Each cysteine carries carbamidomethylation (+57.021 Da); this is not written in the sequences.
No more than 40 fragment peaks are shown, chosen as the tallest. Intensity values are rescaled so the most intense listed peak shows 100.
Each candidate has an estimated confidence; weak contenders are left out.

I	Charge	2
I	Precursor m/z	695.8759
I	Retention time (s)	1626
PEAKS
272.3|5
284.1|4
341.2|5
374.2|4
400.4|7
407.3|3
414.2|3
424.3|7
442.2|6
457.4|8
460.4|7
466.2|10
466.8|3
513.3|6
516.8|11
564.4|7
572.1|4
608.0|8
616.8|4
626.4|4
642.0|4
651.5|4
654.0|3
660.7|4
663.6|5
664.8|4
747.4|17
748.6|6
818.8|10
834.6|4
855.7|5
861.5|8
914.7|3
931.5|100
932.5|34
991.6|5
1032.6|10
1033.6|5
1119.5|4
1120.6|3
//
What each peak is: 272.3 is y2; 400.4 is y3; 513.3 is y4; 747.4 is y6; 374.2 is y6 2+; 834.6 is y7; 931.5 is y8; 466.2 is y8 2+; 1032.6 is y9; 516.8 is y9 2+; 460.4 is b5; 991.6 is b10; 1119.5 is b11; 457.4 is y8-H2O 2+; 608.0 is y11-H2O 2+; 341.2 is b4-H2O; 442.2 is b5-H2O; 626.4 is b7-H2O; 748.6 is y6 isotope; 932.5 is y8 isotope; 1033.6 is y9 isotope; 1120.6 is b11 isotope
Sequence: ASSLTPSPHIQPR
Match confidence: 99%
Chemical formula: C60H99N19O19
Intensity explained: 75%
Bond coverage: 7 of 12
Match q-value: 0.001
Protein match: Uncharacterized protein (A0A8D1L8S2)
Protein positions: 65-77
Organism: Sus scrofa

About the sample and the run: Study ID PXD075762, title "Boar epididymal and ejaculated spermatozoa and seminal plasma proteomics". The analysed material came from Sus scrofa domesticus. The protease here was trypsin. The measurements used LTQ Orbitrap Velos as the mass spectrometer and CID for fragmentation. Low-resolution MS/MS; allow 0.5 m/z on fragment masses.